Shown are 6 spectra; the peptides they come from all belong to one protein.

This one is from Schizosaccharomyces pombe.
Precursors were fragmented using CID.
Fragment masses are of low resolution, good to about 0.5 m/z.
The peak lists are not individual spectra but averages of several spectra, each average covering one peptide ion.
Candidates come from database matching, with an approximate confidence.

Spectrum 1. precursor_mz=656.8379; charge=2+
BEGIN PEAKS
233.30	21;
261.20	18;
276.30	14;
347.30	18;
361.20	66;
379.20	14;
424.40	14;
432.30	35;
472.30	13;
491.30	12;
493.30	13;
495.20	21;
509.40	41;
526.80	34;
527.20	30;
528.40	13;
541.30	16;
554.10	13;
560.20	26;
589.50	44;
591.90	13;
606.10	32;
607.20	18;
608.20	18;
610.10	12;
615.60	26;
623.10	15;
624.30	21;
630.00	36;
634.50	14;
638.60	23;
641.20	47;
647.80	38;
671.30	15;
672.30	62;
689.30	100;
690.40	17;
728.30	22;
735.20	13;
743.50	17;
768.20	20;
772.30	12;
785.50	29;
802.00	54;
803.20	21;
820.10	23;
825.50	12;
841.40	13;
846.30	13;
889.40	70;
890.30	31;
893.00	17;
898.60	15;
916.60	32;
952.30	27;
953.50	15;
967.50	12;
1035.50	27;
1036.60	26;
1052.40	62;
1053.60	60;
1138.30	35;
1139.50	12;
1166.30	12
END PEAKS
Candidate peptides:
  LFYSIEQAWR (99%)
Fragment annotation: 261.20 (b2+), 361.20 (y2+), 432.30 (y3+), 493.30 (b4-H2O+), 526.80 (y8++), 560.20 (y4+), 624.30 (b5+), 647.80 (parent-H2O++), 671.30 (y5-H2O+), 689.30 (y5+), 690.40 (y5+ iso1), 735.20 (b6-H2O+), 802.00 (y6+), 889.40 (y7+), 890.30 (y7+ iso1), 952.30 (b8+), 1035.50 (y8-NH3+), 1052.40 (y8+), 1138.30 (b9+), 1139.50 (b9+ iso1)

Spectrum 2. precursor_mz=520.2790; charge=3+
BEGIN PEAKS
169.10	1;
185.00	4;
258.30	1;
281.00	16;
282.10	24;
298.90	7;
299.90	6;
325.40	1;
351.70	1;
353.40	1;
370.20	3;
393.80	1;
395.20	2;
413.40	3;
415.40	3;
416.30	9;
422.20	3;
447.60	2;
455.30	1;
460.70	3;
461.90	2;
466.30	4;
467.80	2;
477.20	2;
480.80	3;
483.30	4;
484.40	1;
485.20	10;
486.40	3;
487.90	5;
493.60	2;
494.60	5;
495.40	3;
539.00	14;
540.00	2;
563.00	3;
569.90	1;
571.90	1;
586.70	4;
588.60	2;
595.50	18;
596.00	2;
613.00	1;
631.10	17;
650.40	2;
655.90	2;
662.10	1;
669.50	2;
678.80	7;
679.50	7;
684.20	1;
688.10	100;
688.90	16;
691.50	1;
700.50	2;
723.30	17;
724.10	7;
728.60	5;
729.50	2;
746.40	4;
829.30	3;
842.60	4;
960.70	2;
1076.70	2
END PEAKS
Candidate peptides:
  LANALSFSTTHPATK (99%)
Fragment annotation: 185.00 (b2+), 281.00 (b3-H2O+), 282.10 (b3-NH3+), 370.20 (b4+), 416.30 (y4+), 466.30 (b5-NH3+), 483.30 (b5+), 484.40 (b5+ iso1), 539.00 (y10++), 595.50 (y11++), 631.10 (y12++), 688.10 (y13++), 723.30 (y14++), 842.60 (y8+)

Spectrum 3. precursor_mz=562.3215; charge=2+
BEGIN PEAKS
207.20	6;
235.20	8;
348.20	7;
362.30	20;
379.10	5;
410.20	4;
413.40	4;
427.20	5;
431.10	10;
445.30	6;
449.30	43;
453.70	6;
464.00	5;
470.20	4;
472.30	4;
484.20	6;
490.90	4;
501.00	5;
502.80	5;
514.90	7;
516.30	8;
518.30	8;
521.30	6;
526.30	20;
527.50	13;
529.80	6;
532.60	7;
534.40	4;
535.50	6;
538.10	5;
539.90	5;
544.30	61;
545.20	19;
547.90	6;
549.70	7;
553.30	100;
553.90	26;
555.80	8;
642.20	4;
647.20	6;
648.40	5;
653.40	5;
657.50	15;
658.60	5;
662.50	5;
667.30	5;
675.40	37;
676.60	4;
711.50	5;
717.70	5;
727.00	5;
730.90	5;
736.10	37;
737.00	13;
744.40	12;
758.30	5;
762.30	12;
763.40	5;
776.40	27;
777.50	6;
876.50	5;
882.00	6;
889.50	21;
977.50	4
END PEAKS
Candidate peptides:
  SFLTILSNTK (99%)
Fragment annotation: 207.20 (a2+), 235.20 (b2+), 348.20 (b3+), 362.30 (y3+), 431.10 (b4-H2O+ or y4-H2O+), 449.30 (y4+ or b4+), 544.30 (b5-H2O+), 545.20 (b5-H2O+ iso1), 553.30 (parent-H2O++), 657.50 (b6-H2O+ or y6-H2O+), 675.40 (y6+), 676.60 (y6+ iso1), 744.40 (b7-H2O+), 762.30 (b7+), 763.40 (b7+ iso1), 776.40 (y7+), 777.50 (y7+ iso1), 876.50 (b8+), 889.50 (y8+), 977.50 (b9+)

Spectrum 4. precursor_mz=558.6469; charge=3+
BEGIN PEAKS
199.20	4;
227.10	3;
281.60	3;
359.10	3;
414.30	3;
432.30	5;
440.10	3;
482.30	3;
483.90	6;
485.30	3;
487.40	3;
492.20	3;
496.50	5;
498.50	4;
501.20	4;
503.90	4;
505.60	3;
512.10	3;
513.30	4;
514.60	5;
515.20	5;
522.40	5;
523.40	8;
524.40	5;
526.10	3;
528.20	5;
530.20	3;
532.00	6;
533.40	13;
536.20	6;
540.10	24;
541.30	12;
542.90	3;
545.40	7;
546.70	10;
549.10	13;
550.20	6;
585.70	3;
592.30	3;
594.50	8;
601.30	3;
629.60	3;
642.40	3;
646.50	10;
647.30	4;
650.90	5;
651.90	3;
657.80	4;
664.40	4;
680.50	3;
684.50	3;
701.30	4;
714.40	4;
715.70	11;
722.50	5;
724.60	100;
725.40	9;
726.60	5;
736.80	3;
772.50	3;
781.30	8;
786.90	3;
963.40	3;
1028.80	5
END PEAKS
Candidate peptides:
  LLFLHSPGYLSDIAK (99%)
Fragment annotation: 487.40 (b4+), 533.40 (y5+), 594.50 (y11++), 646.50 (y6+), 650.90 (y12++), 715.70 (y13-H2O++), 724.60 (y13++), 781.30 (y14++)

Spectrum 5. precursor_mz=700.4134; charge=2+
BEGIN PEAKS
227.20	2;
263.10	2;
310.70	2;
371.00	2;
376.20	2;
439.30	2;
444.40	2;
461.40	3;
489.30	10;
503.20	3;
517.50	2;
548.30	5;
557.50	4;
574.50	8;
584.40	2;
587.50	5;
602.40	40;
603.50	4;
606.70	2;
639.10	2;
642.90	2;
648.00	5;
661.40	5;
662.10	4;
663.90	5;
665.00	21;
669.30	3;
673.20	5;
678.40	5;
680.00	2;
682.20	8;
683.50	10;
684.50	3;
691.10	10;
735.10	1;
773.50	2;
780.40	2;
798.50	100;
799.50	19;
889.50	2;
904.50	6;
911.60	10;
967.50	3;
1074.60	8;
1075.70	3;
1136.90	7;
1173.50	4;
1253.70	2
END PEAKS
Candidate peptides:
  LLVYLPPSQIEK (99%)
Fragment annotation: 227.20 (b2+), 461.40 (a4+), 489.30 (b4+), 574.50 (a5+), 584.40 (b5-H2O+), 602.40 (b5+), 603.50 (b5+ iso1), 683.50 (y6-H2O+), 684.50 (y6-H2O+ iso1), 691.10 (parent-H2O++), 780.40 (y7-H2O+), 798.50 (y7+), 799.50 (y7+ iso1), 911.60 (y8+), 1074.60 (y9+), 1075.70 (y9+ iso1), 1253.70 (b11+)

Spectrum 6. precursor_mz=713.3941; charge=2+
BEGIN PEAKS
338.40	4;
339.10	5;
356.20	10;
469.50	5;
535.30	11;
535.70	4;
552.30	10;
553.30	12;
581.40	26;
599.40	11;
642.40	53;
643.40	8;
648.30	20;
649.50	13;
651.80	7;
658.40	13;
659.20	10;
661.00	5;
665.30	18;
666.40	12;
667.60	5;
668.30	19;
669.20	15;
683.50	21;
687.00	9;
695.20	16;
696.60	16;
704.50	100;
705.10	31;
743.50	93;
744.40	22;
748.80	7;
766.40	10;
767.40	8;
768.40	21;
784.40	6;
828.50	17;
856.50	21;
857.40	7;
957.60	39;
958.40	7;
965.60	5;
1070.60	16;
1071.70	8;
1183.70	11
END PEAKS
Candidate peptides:
  QNIITITPNGQAR (99%)
Fragment annotation: 338.40 (b3-H2O+), 339.10 (b3-NH3+), 356.20 (b3+), 469.50 (b4+), 552.30 (b5-H2O+), 553.30 (b5-NH3+), 642.40 (y6+), 643.40 (y6+ iso1), 683.50 (b6+), 704.50 (parent-H2O++), 743.50 (y7+), 744.40 (y7+ iso1), 784.40 (b7+), 856.50 (y8+), 857.40 (y8+ iso1), 957.60 (y9+), 958.40 (y9+ iso1), 1070.60 (y10+), 1071.70 (y10+ iso1), 1183.70 (y11+)

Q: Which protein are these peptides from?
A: Beige protein homolog 1 (lvs1, Q7LKZ7).